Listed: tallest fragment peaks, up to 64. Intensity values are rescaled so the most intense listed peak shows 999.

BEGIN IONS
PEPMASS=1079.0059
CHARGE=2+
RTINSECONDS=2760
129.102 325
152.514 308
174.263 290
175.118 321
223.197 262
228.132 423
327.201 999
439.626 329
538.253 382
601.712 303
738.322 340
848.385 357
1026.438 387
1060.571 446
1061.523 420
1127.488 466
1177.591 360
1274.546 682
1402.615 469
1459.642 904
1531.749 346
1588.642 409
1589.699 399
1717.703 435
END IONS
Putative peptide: VLNLEEGGAFTNSSAEDM(diox)LK
Confidence: 40%
Precursor neutral mass: 2155.997 Da
Assigned peaks:
| m/z | ion |
|---|---|
| 538.25 | y_4+ |
| 738.32 | y_6+ |
| 1026.44 | y_9+ |
| 1127.49 | y_10+ |
| 1274.55 | y_11+ |
| 1402.62 | y_13+ |
| 1459.64 | y_14+ |
| 1717.70 | y_16+ |
| 327.20 | b_3+ |
| 129.10 | y_1-H2O+ |
| 228.13 | internal LN |

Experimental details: organism=Arabidopsis thaliana. Proteins were cut into peptides with trypsin. Tandem mass spectra were obtained on Orbitrap Exploris 480 by means of HCD fragmentation.